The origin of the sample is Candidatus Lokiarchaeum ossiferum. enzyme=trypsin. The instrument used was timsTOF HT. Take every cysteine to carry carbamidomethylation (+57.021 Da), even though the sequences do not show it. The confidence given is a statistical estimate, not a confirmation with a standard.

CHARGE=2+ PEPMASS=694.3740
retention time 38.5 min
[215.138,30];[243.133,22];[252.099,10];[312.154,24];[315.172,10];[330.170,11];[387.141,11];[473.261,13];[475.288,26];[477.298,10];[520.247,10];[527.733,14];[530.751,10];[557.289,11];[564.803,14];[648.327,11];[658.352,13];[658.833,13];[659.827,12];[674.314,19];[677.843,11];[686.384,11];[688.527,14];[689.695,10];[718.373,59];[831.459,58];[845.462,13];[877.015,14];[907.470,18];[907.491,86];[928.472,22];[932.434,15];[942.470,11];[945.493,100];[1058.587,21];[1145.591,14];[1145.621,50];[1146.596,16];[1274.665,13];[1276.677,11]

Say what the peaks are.
475.29 (y4) | 718.37 (y6) | 831.46 (y7) | 945.49 (y8) | 473.26 (y8^2+) | 1058.59 (y9) | 1145.62 (y10) | 1274.67 (y11) | 243.13 (b2) | 330.17 (b3) | 557.29 (b5) | 928.47 (y8-NH3) | 564.80 (y10-NH3^2+) | 312.15 (b3-H2O) | 215.14 (a2)

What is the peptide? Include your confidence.
IESLNLENSQLK
Confidence: 0.99
Also possible: none found